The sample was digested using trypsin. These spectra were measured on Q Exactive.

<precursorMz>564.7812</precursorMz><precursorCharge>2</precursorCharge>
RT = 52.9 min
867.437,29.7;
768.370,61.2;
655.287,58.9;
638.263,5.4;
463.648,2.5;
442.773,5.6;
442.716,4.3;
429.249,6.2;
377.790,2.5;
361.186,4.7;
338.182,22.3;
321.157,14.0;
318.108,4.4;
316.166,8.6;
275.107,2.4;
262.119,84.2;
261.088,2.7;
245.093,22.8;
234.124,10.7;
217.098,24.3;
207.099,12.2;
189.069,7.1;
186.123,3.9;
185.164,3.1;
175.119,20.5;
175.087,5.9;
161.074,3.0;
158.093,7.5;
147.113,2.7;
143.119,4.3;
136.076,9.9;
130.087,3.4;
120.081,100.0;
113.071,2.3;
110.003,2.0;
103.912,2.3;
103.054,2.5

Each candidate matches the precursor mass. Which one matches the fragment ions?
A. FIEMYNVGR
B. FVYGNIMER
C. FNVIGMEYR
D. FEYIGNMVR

C
For the b and y ions, the match counts are 1 for A, 1 for B, 7 for C and 1 for D.

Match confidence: high, 99%
Ion assignments: {"imm. F": 120.081, "imm. Y": 136.076, "y(1)-NH3": 158.093, "internal-GM-CO": 161.074, "y(1)": 175.119, "internal-GM": 189.069, "a(2)": 234.124, "b(2)-NH3": 245.093, "internal-ME": 261.088, "b(2)": 262.119, "y(2)-NH3": 321.157, "y(2)": 338.182, "b(3)": 361.186, "y(5)-NH3": 638.263, "y(5)": 655.287, "y(6)": 768.370, "y(7)": 867.437}